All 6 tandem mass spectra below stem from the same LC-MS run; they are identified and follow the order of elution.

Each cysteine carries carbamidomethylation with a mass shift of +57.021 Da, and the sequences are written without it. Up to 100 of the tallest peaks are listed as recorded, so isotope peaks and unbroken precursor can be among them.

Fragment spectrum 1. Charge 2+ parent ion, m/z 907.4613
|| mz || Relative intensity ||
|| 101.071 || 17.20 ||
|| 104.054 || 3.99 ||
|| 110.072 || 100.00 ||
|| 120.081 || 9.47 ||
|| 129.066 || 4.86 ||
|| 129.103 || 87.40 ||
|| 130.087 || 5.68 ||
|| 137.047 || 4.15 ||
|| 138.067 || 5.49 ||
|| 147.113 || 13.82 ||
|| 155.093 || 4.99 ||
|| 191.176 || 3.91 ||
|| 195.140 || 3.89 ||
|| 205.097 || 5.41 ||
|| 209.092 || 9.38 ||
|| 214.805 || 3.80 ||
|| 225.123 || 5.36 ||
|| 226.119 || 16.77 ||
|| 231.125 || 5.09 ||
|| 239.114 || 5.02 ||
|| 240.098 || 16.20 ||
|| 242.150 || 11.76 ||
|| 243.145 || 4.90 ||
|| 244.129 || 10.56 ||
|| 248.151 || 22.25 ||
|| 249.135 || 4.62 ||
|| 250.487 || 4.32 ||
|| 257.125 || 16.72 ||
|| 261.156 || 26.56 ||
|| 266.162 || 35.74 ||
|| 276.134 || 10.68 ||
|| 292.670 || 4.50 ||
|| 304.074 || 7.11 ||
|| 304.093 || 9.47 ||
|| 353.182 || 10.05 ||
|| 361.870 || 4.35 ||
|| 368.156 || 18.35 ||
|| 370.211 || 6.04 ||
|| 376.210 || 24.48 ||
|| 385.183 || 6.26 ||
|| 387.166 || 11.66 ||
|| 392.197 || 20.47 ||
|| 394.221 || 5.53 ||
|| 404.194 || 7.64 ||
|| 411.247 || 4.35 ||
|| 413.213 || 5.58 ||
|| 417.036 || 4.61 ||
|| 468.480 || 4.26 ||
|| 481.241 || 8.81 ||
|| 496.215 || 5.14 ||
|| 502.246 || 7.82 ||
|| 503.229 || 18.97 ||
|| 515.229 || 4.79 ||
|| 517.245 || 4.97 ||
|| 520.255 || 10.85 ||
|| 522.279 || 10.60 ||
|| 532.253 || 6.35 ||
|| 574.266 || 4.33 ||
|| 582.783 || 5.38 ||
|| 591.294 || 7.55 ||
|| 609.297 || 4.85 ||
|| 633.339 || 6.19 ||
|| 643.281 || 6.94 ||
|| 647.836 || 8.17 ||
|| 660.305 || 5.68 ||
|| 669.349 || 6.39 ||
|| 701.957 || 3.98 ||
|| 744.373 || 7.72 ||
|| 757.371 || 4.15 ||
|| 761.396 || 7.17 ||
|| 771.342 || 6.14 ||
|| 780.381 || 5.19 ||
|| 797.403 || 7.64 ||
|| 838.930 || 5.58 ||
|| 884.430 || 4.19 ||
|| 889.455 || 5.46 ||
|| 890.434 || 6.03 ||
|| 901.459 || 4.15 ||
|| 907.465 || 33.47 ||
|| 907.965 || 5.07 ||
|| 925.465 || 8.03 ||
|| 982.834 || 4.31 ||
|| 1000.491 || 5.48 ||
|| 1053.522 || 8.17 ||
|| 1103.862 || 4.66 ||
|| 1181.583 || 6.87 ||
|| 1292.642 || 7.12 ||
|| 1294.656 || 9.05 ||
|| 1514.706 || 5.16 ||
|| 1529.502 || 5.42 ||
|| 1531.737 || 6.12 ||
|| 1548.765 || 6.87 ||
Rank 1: HKQQFQQQQLQMNK, 99%
Error: +1.5 ppm
Matched intensity: 71%
Cleavages seen: 13 of 13
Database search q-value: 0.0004
Species: Homo sapiens
Peak annotations: 147.113 y1+; 261.156 y2+; 392.197 y3+; 520.255 y4+; 633.339 y5+; 761.396 y6+; 889.455 y7+; 1292.642 y10+; 1548.765 y12+; 838.930 y13++; 266.162 b2+; 394.221 b3+; 522.279 b4+; 669.349 b5+; 797.403 b6+; 925.465 b7+; 1053.522 b8+; 1181.583 b9+; 591.294 b9++; 1294.656 b10+; 647.836 b10++; 129.103 y1-H2O+; 130.087 y1-NH3+; 243.145 y2-H2O+; 244.129 y2-NH3+; 502.246 y4-H2O+; 503.229 y4-NH3+; 744.373 y6-NH3+; 1000.491 y8-NH3+; 1531.737 y12-NH3+; 248.151 b2-H2O+; 249.135 b2-NH3+; 376.210 b3-H2O+; 780.381 b6-NH3+; 582.783 b9-NH3++; 907.465 prec++; 242.150 internal-QL; 257.125 internal-QQ; 276.134 internal-QF; 370.211 internal-QQL; 385.183 internal-QQQ; 404.194 internal-QQF; 532.253 internal-QQFQ; 101.071 Q immonium; 104.054 M immonium; 110.072 H immonium; 120.081 F immonium; 907.965 prec++ 13C

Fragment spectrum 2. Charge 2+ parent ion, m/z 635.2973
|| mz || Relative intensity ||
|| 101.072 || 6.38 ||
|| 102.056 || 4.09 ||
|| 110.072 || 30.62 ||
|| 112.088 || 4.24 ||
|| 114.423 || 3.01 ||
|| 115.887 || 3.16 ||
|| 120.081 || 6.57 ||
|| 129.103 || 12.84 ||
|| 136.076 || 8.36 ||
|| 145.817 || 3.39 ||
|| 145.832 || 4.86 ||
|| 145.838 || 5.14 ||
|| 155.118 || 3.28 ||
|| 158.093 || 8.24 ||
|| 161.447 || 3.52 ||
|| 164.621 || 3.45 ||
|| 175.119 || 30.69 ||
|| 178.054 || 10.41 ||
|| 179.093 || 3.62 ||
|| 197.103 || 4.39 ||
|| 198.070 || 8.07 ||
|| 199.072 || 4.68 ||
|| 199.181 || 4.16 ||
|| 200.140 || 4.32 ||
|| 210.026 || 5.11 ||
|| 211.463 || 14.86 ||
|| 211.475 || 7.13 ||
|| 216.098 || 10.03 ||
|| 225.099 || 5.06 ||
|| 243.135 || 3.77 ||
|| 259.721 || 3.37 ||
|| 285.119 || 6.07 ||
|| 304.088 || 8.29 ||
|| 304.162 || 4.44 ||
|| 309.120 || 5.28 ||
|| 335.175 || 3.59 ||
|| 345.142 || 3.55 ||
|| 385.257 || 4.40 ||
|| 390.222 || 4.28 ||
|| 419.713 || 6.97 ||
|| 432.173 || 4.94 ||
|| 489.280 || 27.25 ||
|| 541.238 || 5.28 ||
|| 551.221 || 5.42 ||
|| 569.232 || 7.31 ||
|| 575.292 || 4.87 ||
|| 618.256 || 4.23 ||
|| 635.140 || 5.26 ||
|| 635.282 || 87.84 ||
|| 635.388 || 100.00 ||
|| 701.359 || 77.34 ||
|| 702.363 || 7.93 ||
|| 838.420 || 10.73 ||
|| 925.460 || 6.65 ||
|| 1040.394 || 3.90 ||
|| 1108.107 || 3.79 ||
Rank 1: [Acetyl]-SSQSHPDGLSGR, 90%
Error: +4.3 ppm
Matched intensity: 42%
Cleavages seen: 5 of 11
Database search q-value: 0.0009
Species: Homo sapiens
Peak annotations: 175.119 y1+; 489.280 y5+; 701.359 y7+; 838.420 y8+; 419.713 y8++; 925.460 y9+; 345.142 b3+; 432.173 b4+; 569.232 b5+; 158.093 y1-NH3+; 551.221 b5-H2O+; 102.056 a1+; 541.238 a5+; 197.103 internal-SH-CO; 216.098 internal-SQ; 225.099 internal-SH; 101.072 Q immonium; 110.072 H immonium; 112.088 R-NH3 immonium; 702.363 y7+ 13C

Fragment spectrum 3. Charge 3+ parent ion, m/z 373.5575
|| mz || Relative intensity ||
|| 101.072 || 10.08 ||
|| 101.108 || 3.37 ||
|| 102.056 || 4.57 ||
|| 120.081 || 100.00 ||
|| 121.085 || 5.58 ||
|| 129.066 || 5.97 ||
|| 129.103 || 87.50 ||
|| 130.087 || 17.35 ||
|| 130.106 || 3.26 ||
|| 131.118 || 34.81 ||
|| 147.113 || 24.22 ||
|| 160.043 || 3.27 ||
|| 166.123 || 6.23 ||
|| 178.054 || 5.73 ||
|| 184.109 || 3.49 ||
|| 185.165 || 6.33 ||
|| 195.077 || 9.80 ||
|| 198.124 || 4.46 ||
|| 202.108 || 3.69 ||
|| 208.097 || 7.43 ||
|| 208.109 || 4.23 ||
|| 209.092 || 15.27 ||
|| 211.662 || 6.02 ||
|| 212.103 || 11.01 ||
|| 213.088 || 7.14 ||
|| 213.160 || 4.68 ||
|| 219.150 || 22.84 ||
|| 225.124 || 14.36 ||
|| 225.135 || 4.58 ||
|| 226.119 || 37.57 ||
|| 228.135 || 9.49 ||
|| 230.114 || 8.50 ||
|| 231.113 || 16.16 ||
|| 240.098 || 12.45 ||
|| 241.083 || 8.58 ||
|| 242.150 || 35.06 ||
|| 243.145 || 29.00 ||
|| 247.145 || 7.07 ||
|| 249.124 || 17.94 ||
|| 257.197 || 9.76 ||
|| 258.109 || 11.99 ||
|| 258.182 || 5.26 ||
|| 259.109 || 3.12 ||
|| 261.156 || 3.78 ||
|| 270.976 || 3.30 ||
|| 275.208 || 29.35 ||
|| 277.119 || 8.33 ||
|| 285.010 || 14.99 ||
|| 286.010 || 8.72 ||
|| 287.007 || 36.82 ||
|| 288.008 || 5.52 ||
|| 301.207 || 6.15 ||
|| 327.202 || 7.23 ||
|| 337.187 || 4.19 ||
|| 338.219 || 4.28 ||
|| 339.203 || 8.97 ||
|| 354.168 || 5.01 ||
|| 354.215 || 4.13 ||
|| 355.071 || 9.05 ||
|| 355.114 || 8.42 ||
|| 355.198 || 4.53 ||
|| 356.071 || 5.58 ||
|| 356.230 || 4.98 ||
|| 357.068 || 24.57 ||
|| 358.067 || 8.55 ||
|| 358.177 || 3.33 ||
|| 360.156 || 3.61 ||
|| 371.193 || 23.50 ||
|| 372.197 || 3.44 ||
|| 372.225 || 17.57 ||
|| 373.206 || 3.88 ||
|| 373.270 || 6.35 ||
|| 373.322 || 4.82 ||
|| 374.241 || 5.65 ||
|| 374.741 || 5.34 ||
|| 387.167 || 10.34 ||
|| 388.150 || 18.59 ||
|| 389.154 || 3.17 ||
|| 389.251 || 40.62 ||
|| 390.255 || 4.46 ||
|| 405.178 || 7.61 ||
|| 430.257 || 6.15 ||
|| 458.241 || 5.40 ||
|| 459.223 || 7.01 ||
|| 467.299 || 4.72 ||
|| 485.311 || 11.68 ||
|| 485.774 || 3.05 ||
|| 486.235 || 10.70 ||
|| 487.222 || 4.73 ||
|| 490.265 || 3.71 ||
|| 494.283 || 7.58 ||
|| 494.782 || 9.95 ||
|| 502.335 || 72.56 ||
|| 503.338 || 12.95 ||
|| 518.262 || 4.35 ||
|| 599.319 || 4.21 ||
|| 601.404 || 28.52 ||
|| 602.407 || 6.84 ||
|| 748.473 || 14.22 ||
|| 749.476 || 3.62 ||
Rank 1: LQEFVLNKK, 99%
Error: +1.0 ppm
Matched intensity: 52%
Cleavages seen: 7 of 8
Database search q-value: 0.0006
Species: Homo sapiens
Peak annotations: 147.113 y1+; 275.208 y2+; 389.251 y3+; 502.335 y4+; 601.404 y5+; 301.207 y5++; 748.473 y6+; 242.150 b2+; 371.193 b3+; 518.262 b4+; 129.103 y1-H2O+; 130.087 y1-NH3+; 257.197 y2-H2O+; 258.182 y2-NH3+; 485.311 y4-NH3+; 430.257 y7-H2O++; 494.283 y8-H2O++; 494.782 y8-NH3++; 225.124 b2-NH3+; 354.168 b3-NH3+; 599.319 b5-H2O+; 490.265 a4+; 327.202 internal-VLN; 356.230 internal-LNK; 387.167 internal-QEF-H2O; 405.178 internal-QEF; 101.072 Q immonium; 101.108 K immonium; 102.056 E immonium; 120.081 F immonium; 121.085 F immonium 13C; 130.106 y1-H2O+ 13C; 372.197 b3+ 13C; 390.255 y3+ 13C; 503.338 y4+ 13C; 602.407 y5+ 13C; 749.476 y6+ 13C

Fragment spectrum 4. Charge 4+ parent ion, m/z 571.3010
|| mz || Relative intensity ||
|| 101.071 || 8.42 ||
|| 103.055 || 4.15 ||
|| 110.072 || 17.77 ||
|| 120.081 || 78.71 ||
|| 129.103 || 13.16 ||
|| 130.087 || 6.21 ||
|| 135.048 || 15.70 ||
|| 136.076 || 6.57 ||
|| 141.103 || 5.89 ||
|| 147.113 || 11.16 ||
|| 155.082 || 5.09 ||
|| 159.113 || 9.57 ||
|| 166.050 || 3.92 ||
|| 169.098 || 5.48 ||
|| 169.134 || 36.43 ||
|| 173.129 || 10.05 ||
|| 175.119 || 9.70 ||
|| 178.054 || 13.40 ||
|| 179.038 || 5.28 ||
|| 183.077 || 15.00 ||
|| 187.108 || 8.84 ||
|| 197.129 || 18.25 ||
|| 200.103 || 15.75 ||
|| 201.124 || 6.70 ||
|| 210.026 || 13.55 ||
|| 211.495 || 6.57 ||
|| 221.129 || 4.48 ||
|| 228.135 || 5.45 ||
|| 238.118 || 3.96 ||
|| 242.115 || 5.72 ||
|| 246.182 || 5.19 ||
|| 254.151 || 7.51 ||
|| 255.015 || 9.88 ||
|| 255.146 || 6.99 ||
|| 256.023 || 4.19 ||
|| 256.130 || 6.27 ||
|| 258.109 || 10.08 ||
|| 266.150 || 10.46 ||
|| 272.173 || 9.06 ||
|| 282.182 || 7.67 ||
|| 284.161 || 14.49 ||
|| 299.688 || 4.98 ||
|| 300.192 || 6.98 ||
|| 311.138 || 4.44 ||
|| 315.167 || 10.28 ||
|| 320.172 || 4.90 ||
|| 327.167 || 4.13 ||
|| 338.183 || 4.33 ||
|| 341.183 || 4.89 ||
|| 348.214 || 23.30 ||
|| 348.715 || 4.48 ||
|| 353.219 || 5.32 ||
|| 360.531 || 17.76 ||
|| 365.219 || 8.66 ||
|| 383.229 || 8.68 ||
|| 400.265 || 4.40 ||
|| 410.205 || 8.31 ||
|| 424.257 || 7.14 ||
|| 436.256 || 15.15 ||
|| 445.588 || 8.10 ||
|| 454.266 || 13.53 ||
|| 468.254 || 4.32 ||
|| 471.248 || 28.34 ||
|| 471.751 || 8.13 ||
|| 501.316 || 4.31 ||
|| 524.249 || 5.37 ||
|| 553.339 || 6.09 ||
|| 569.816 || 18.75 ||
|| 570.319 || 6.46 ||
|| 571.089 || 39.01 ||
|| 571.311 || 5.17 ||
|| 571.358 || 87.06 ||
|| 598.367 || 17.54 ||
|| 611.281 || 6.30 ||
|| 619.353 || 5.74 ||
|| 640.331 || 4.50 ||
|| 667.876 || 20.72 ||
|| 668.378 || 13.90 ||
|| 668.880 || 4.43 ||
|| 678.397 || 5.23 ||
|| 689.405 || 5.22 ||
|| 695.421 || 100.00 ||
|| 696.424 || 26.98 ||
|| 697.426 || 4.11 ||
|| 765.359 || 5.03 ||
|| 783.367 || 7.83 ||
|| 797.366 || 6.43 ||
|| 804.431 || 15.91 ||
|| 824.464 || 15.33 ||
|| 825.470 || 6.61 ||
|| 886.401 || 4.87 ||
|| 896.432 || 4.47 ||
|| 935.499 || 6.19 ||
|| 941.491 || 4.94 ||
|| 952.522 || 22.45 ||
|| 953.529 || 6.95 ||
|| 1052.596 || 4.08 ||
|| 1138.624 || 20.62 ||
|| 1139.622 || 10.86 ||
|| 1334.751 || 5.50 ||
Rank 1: AQSSPASATFPVSVQEPPTKPR, 99%
Error: +2.0 ppm
Matched intensity: 56%
Cleavages seen: 12 of 21
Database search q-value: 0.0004
Species: Homo sapiens
Peak annotations: 175.119 y1+; 272.173 y2+; 400.265 y3+; 501.316 y4+; 598.367 y5+; 299.688 y5++; 695.421 y6+; 348.214 y6++; 824.464 y7+; 952.522 y8+; 1138.624 y10+; 619.353 y11++; 1334.751 y12+; 667.876 y12++; 445.588 y12+++; 200.103 b2+; 255.146 y2-NH3+; 678.397 y6-NH3+; 935.499 y8-NH3+; 468.254 y8-NH3++; 183.077 b2-NH3+; 524.249 b6-H2O+; 611.281 b7-H2O+; 783.367 b9-H2O+; 141.103 internal-PA-CO; 159.113 internal-VS-CO; 169.098 internal-PA; 169.134 internal-PV-CO; 187.108 internal-VS; 197.129 internal-PV; 228.135 internal-VQ; 238.118 internal-SPA-H2O; 256.130 internal-SPA; 258.109 internal-QE; 266.150 internal-PVS-H2O; 284.161 internal-PVS; 315.167 internal-SVQ; 327.167 internal-PASA; 383.229 internal-PVSV; 424.257 internal-PPTK; 640.331 internal-PVSVQE; 101.071 Q immonium; 120.081 F immonium; 348.715 y6++ 13C; 668.378 y12++ 13C; 668.880 y12++ 13C2; 696.424 y6+ 13C; 697.426 y6+ 13C2; 825.470 y7+ 13C; 953.529 y8+ 13C; 1139.622 y10+ 13C

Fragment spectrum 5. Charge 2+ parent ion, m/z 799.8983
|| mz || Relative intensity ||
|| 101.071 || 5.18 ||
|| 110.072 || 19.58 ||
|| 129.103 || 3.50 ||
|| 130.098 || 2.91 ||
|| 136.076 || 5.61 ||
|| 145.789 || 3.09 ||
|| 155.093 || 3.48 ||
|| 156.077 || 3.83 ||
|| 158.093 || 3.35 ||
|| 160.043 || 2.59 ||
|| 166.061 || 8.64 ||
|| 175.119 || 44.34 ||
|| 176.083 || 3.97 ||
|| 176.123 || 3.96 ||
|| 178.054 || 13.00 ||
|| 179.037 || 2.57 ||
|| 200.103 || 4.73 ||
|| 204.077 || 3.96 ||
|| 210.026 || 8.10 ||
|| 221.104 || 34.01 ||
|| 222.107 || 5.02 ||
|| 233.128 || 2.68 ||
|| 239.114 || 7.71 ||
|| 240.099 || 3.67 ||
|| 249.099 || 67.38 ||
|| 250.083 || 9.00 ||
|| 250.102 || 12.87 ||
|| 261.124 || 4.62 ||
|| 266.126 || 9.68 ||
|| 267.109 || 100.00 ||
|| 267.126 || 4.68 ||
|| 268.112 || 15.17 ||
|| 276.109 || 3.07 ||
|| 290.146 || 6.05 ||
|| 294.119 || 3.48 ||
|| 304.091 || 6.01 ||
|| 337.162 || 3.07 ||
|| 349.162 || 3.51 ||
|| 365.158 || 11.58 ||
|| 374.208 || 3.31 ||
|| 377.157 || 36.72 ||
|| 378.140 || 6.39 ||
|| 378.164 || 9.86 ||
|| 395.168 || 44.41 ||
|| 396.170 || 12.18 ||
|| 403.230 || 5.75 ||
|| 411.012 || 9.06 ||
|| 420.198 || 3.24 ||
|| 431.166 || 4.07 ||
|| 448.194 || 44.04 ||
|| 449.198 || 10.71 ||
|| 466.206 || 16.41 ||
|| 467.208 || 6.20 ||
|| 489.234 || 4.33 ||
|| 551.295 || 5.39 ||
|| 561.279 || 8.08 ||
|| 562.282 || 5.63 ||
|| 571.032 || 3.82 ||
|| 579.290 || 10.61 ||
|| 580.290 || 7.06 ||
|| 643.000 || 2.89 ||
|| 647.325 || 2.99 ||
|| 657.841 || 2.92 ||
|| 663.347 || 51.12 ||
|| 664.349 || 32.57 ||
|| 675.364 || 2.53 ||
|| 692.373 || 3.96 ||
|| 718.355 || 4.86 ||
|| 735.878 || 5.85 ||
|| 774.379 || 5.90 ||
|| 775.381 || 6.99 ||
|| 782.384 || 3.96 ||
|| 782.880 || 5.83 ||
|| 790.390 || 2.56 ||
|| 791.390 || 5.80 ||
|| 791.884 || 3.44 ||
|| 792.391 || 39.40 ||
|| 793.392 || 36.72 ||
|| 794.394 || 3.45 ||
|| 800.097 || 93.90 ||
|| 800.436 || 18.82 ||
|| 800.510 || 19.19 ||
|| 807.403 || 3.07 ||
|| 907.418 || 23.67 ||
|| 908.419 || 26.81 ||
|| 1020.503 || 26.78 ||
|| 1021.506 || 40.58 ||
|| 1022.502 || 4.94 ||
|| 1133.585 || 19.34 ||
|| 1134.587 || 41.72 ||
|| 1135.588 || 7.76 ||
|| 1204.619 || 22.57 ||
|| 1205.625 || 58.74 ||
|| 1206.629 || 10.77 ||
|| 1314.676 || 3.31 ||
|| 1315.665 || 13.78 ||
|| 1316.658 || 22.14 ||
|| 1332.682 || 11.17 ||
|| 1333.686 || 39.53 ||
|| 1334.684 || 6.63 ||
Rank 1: EHQALLDEPYLDR, 99%
Error: +5.3 ppm
Matched intensity: 62%
Cleavages seen: 10 of 12
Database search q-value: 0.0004
Species: Homo sapiens
Peak annotations: 175.119 y1+; 290.146 y2+; 403.230 y3+; 663.347 y5+; 792.391 y6+; 907.418 y7+; 1020.503 y8+; 1133.585 y9+; 1204.619 y10+; 1332.682 y11+; 267.109 b2+; 395.168 b3+; 466.206 b4+; 579.290 b5+; 692.373 b6+; 807.403 b7+; 158.093 y1-NH3+; 774.379 y6-H2O+; 1314.676 y11-H2O+; 1315.665 y11-NH3+; 657.841 y11-H2O++; 249.099 b2-H2O+; 377.157 b3-H2O+; 378.140 b3-NH3+; 448.194 b4-H2O+; 561.279 b5-H2O+; 239.114 a2+; 551.295 a5+; 200.103 internal-QA; 233.128 internal-PY-CO; 261.124 internal-PY; 266.126 internal-HQ; 337.162 internal-HQA; 374.208 internal-PYL; 489.234 internal-PYLD; 101.071 Q immonium; 110.072 H immonium; 136.076 Y immonium; 176.123 y1+ 13C; 250.102 b2-H2O+ 13C; 268.112 b2+ 13C; 378.164 b3-H2O+ 13C; 396.170 b3+ 13C; 449.198 b4-H2O+ 13C; 467.208 b4+ 13C; 562.282 b5-H2O+ 13C; 580.290 b5+ 13C; 664.349 y5+ 13C; 793.392 y6+ 13C; 794.394 y6+ 13C2; 908.419 y7+ 13C; 1316.658 y11-NH3+ 13C

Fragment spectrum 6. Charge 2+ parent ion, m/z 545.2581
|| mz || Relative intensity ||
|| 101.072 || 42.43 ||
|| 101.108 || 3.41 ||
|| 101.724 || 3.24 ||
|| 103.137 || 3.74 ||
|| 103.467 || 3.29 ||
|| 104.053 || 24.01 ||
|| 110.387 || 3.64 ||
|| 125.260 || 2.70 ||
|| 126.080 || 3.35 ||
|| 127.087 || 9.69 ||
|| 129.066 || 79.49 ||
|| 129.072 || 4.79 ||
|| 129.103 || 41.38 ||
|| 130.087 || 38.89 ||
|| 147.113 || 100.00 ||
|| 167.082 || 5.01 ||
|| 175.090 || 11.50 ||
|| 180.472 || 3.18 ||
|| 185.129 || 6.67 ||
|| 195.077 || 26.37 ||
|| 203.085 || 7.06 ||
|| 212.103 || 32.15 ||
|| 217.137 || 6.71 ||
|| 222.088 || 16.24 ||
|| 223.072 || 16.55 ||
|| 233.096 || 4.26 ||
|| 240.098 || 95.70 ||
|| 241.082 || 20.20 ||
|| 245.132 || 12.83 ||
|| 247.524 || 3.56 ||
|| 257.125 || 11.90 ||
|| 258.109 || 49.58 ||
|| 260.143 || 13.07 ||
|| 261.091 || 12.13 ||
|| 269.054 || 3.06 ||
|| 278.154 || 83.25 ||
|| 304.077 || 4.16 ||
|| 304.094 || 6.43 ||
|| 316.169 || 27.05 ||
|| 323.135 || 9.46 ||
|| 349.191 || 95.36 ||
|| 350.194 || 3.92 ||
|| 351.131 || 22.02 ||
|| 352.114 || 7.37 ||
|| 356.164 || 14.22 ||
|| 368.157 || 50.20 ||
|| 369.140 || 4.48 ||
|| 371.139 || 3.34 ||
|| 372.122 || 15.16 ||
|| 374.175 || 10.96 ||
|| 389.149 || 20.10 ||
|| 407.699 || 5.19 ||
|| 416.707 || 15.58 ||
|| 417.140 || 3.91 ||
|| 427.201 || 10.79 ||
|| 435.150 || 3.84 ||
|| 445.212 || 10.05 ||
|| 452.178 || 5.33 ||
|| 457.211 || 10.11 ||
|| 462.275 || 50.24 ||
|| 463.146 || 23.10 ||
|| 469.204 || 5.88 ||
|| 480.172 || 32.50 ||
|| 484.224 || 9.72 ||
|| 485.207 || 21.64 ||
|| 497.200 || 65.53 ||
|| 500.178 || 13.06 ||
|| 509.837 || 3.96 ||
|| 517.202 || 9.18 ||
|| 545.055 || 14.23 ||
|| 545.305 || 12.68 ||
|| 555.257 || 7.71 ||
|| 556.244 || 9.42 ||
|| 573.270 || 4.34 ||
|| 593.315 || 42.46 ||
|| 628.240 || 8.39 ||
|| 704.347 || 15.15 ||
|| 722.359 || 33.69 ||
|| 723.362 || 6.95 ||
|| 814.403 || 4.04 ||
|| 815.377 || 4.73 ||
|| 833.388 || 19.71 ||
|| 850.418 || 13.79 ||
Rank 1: [Gln->pyro-Glu]-QQQEMLAMK, 99%
Error: +2.0 ppm
Matched intensity: 75%
Cleavages seen: 7 of 8
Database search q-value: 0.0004
Species: Homo sapiens
Peak annotations: 147.113 y1+; 278.154 y2+; 349.191 y3+; 462.275 y4+; 593.315 y5+; 722.359 y6+; 850.418 y7+; 240.098 b2+; 368.157 b3+; 497.200 b4+; 628.240 b5+; 129.103 y1-H2O+; 130.087 y1-NH3+; 260.143 y2-H2O+; 704.347 y6-H2O+; 833.388 y7-NH3+; 416.707 y7-H2O++; 222.088 b2-H2O+; 223.072 b2-NH3+; 351.131 b3-NH3+; 480.172 b4-NH3+; 212.103 a2+; 469.204 a4+; 175.090 internal-AM-CO; 185.129 internal-LA; 203.085 internal-AM; 217.137 internal-ML-CO; 233.096 internal-EM-CO; 245.132 internal-ML; 257.125 internal-QQ; 258.109 internal-QE; 261.091 internal-EM; 316.169 internal-MLA; 356.164 internal-EML-H2O; 371.139 internal-QEM-H2O; 374.175 internal-EML; 389.149 internal-QEM; 445.212 internal-EMLA; 101.072 Q immonium; 101.108 K immonium; 104.053 M immonium; 350.194 y3+ 13C; 723.362 y6+ 13C

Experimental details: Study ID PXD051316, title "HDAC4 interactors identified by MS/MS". Taxon: Homo sapiens. The study investigates how HDAC4 forms a complex with HDAC1/HDAC2 to deacetylate H2BK120 and support homologous recombination DNA repair, and how HDAC4 degradation contributes to senescence. For interactor discovery, GFP-tagged HDAC4 was pulled down from leiomyosarcoma cell lysates with GFP-Trap beads (V5-Trap beads as control) and the co-purified proteins were identified by LC-MS/MS. Lysates of SK-LMS-1 cells expressing HDAC4-GFP pulled down with GFP-Trap magnetic agarose, eluted in Laemmli buffer, SDS-PAGE, in-gel trypsin digestion, nano UHPLC-MS/MS Top20 DDA, MaxQuant search. Sample details: strain: SK-LMS-1; material: cell lysate; genotype: HDAC4-GFP expression; treatment: HDAC4-GFP pull-down (GFP-Trap beads); extract: immunoprecipitate, in-gel trypsin digest; method: nano LC-MS/MS, Top20 data-dependent acquisition. Digestion of the proteins employed trypsin. MS2 fragmentation method: HCD.